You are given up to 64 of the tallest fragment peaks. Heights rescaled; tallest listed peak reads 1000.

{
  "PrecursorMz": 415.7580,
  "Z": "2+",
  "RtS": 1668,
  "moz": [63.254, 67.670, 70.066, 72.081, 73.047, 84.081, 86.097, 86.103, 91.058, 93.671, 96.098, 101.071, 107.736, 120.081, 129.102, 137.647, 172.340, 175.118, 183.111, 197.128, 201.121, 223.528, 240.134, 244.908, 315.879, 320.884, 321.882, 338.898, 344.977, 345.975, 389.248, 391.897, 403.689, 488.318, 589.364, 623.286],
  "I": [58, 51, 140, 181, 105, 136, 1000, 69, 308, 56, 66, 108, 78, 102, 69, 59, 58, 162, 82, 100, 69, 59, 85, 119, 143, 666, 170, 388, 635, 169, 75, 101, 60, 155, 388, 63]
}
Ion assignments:
- y(1) +R, 175.118
- y(3) +IT, 389.248
- y(4) +V, 488.318
- y(5) +T, 589.364
- a(2), 101.071
- imm. V, 72.081
- imm. L/I, 86.097
Sequence: GAITVITR [98%]
Mods: none
Theoretical neutral mass: 829.5022 Da
Intensity explained: 33%
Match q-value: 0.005
Neutral mass: 829.501 Da
Residues whose order the peaks leave open: G1-I3, I6-T7

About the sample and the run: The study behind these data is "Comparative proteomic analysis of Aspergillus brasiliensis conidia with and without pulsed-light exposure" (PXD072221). This one is from Aspergillus brasiliensis CBS 101740. The sample: strain: CBS 101740; material: conidia; treatment: pulsed light; dose: 1.24 J/cm2. Protease used: trypsin. The measurements were made on Q Exactive HF.